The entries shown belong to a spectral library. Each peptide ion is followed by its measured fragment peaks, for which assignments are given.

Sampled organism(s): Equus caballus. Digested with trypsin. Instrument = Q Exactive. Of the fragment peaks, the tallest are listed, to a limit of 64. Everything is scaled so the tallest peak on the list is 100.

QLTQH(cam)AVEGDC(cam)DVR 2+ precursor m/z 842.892
101.071 7 a1
110.072 14 imm. H
126.055 6
129.066 3
129.103 12
130.087 4
138.055 9
147.113 6
158.093 5 y1-NH3
167.093 56
175.119 29 y1
196.145 6
197.129 11
204.087 2
214.156 12 a2
224.140 4 b2-H2O
225.124 2 b2-NH3
242.150 11 b2
257.161 5 y2-NH3
260.197 4
266.125 11 int. H(cam)A
274.188 100 y2
303.203 4
306.120 4
325.188 8 b3-H2O
343.199 4 b3
365.193 2 int. H(cam)AV
448.903 5
538.172 5
549.247 19 y4
607.766 10 y10^2
616.379 7
619.331 4
620.315 7
648.310 6 b5-NH3
665.337 5 b5
721.295 11 y6
722.311 6
736.373 5 b6
833.887 4 parent-H2O^2
834.382 7 parent-NH3^2
834.881 9 parent-NH3^2 iso1
850.336 14 y7
898.482 4
941.344 4
949.406 19 y8
1020.443 33 y9
1214.520 11 y10
How sure: 0.90

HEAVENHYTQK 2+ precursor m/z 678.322
110.072 100 imm. H
129.103 7 y1-H2O
136.076 6 imm. Y
138.066 4
147.113 3 y1
176.082 5
194.093 5
221.104 6
230.114 4 int. TQ
239.114 19 a2
249.098 12 b2-H2O
257.161 4 y2-H2O
258.145 7 y2-NH3
267.109 26 b2
275.171 3 y2
301.130 3 int. HY
320.136 11 b3-H2O
338.146 5 b3
376.219 7 y3
395.186 5
409.183 8 b7^2
437.215 4 b4
451.676 4
539.284 4 y4
680.300 13 b6
817.359 4 b7
1089.533 4 y9
How sure: 0.99